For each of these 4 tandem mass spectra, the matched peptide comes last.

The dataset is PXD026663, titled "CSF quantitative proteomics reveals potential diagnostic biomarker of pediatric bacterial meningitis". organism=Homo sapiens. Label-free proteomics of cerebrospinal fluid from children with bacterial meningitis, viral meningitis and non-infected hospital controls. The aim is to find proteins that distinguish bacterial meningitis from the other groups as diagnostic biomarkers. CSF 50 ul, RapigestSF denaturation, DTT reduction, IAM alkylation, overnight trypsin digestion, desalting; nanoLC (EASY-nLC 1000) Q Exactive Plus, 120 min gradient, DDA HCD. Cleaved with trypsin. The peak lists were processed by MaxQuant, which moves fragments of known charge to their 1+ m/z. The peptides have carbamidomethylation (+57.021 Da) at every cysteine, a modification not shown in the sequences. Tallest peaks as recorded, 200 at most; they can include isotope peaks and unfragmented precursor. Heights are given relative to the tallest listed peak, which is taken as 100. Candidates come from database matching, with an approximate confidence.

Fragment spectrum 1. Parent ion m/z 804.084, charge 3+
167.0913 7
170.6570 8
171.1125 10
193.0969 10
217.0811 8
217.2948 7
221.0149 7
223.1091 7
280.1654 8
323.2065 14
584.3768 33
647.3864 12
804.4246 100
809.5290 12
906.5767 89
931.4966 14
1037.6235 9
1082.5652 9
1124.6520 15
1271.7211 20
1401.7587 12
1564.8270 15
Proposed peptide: LGYSEPTVYEFSMPPKPNIIK
Chance of being right: 90%
Modified residues: none
Calculated monoisotopic mass: 2409.2290 Da
Protein: Neural cell adhesion molecule 2 (NCAM2, O15394)
Position in protein: 672-692
Organism: Homo sapiens
Precursor neutral mass: 2409.230 Da
What each peak is: y5 = 584.3768; y7 = 809.5290; y8 = 906.5767; y9 = 1037.6235; y10 = 1124.6520; y11 = 1271.7211; b2 = 171.1125; internal-SE = 217.0811; internal-PPK = 323.2065; internal-PPKPNI = 647.3864

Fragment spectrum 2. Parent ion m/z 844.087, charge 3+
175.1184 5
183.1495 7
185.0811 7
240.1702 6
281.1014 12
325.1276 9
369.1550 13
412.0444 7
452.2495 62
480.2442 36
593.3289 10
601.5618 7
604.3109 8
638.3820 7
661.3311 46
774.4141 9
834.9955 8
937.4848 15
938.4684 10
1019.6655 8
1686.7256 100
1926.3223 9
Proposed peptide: [Gln->pyro-Glu]-QTGPILGNMWAIDNVYIGPSCLK
Chance of being right: 90%
Modified residues: cyclisation to pyroglutamate on the N-terminus
Calculated monoisotopic mass: 2529.2396 Da
Protein: Reelin (RELN, P78509)
Position in protein: 654-676
Organism: Homo sapiens
Precursor neutral mass: 2529.239 Da
What each peak is: y5 = 604.3109; y6 = 661.3311; y7 = 774.4141; y8 = 937.4848; b5 = 480.2442; b6 = 593.3289; a5 = 452.2495

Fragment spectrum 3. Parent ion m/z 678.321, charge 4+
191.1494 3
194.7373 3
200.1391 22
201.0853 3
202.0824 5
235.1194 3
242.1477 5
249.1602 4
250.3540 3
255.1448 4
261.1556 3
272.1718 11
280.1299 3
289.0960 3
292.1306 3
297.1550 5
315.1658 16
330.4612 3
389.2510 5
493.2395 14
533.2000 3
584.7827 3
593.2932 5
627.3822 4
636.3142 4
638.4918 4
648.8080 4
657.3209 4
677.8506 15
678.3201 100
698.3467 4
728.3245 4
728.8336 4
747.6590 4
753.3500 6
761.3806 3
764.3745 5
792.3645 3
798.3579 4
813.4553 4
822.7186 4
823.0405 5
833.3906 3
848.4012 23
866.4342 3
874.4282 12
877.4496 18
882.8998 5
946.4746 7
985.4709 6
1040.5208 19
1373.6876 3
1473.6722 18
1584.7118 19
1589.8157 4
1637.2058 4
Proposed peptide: NLQPHDAGLYQCQSLHGSEADTLR
Chance of being right: 90%
Modified residues: only the fixed ones
Calculated monoisotopic mass: 2709.2565 Da
Protein: Triggering receptor expressed on myeloid cells 2 (TREM2, Q9NZC2)
Position in protein: 99-122
Organism: Homo sapiens
Precursor neutral mass: 2709.255 Da
What each peak is: y3 = 389.2510; y8 = 848.4012; y9 = 985.4709; y9++ = 493.2395; y11++ = 593.2932; y12++ = 657.3209; y13 = 1473.6722; y15++ = 882.8998; y20+++ = 753.3500; b8 = 833.3906; b9 = 946.4746; y11-NH3++ = 584.7827; y12-NH3++ = 648.8080; y13-H2O++ = 728.3245; y14-NH3 = 1584.7118; y14-H2O++ = 792.3645; b14-NH3++ = 798.3579; a2 = 200.1391; p++++ = 678.3201; internal-EA = 201.0853; internal-PH = 235.1194; internal-LQ = 242.1477; internal-QC = 289.0960; internal-YQ = 292.1306

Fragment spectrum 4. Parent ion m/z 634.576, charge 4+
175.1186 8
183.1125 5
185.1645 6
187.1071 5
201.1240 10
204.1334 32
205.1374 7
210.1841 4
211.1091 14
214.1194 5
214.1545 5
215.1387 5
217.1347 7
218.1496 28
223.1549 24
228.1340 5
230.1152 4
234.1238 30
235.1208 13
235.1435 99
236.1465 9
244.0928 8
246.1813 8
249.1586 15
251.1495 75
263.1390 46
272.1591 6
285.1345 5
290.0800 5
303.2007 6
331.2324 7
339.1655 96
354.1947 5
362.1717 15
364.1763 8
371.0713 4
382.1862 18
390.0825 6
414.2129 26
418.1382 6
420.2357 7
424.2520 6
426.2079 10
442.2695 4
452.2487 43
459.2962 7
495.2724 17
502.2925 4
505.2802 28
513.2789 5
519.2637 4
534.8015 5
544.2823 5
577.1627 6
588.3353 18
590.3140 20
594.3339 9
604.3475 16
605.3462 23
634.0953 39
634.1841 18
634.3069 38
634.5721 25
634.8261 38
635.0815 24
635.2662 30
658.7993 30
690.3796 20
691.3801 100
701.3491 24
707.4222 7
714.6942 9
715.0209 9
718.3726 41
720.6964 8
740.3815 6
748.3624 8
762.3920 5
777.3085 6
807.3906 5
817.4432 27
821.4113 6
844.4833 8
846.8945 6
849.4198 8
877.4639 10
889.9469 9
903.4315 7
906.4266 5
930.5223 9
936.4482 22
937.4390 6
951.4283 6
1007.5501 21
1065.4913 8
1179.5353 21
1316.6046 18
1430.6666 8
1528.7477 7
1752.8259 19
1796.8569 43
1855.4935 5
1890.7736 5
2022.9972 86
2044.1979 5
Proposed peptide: VYIHPFHLVIHNESTCEQLAK
Chance of being right: 99%
Modified residues: only the fixed ones
Calculated monoisotopic mass: 2534.2740 Da
Protein: Angiotensinogen (AGT, P01019)
Position in protein: 27-47
Organism: Homo sapiens
Precursor neutral mass: 2534.275 Da
What each peak is: y2 = 218.1496; y3 = 331.2324; y4 = 459.2962; y5 = 588.3353; y6 = 748.3624; y7 = 849.4198; y8 = 936.4482; y9 = 1065.4913; y10 = 1179.5353; y11 = 1316.6046; y11++ = 658.7993; y13 = 1528.7477; y14++ = 821.4113; y15++ = 889.9469; y17 = 2022.9972; y18+++ = 720.6964; b2 = 263.1390; b4 = 513.2789; b8 = 1007.5501; y2-NH3 = 201.1240; y4-NH3 = 442.2695; b4-H2O = 495.2724; a2 = 235.1435; p++++ = 634.5721; internal-HPF = 382.1862; internal-YIH = 414.2129; internal-CEQ = 418.1382; internal-PFHLVI = 707.4222; a2 iso1 = 236.1465; p++++ iso1 = 634.8261; p++++ iso2 = 635.0815